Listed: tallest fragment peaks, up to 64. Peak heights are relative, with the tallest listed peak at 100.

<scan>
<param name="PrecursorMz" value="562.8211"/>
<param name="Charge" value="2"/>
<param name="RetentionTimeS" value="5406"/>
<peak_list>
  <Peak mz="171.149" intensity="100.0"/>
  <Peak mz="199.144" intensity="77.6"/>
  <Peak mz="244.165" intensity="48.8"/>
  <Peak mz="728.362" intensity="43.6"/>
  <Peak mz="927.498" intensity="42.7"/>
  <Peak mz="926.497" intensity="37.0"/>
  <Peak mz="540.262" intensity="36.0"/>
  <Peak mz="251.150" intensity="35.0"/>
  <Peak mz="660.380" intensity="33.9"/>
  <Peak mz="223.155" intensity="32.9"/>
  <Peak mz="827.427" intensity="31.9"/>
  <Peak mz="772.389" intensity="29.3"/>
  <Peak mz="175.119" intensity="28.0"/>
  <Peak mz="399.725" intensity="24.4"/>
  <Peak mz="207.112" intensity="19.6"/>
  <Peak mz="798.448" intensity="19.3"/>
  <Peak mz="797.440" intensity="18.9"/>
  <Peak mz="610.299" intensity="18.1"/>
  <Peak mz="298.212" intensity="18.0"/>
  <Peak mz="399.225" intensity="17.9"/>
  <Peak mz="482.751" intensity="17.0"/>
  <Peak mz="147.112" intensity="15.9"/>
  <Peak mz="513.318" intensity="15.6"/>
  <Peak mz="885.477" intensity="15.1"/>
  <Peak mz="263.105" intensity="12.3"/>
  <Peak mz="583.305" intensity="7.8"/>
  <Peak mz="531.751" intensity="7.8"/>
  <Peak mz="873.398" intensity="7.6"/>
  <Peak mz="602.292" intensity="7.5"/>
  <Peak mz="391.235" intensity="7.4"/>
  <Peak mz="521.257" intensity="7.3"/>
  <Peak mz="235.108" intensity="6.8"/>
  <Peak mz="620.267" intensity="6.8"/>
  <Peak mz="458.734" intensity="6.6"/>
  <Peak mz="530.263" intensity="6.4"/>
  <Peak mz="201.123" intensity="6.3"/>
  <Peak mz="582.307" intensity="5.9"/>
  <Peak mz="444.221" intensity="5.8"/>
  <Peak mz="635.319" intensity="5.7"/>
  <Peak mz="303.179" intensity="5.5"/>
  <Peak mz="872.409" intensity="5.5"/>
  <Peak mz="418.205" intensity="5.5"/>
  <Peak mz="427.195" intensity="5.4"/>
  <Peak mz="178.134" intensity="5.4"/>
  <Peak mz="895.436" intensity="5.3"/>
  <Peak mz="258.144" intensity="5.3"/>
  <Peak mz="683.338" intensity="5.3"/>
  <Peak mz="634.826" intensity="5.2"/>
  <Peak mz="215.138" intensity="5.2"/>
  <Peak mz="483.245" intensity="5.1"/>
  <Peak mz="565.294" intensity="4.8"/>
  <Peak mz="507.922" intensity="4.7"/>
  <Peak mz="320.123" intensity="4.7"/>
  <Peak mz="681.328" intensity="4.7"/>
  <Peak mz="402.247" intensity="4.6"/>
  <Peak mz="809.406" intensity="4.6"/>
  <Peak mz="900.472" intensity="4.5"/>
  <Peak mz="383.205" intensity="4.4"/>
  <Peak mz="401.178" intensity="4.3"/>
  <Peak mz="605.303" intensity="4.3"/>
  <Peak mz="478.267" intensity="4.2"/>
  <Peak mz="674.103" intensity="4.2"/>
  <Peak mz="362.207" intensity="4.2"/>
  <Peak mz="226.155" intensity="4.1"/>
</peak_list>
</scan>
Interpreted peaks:
y(1) 147.112
a(2) 171.149
b(2) 199.144
y(2)-H2O 226.155
y(2) 244.165
b(3) 298.212
int. VVY 362.207
y(3) 391.235
y(4) 478.267
y(5) 565.294
y(6) 728.362
y(7) 827.427
y(8) 926.497
y(8) isotope 927.498
Peptide: VVVVYSSFPK
Confidence in the match: 0.99
Calculated mass: 1123.6277 Da | Precursor mass error: -0.1 ppm | Share of listed intensity explained: 44% | Bonds covered: 8 of 9 | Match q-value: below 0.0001 | Species: Bdellovibrio bacteriovorus | Order not shown by the fragments: none

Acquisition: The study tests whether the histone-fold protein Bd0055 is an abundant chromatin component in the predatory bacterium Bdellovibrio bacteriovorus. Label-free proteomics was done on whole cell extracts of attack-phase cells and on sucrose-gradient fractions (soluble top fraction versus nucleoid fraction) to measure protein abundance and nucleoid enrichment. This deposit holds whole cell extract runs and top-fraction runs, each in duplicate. Conditions of this sample: organism: Bdellovibrio bacteriovorus; material: cells; extract: whole cell extract; method: Q Exactive, HCD, 120 min gradient. Peptides were produced with trypsin as the protease. Fragmentation | HCD.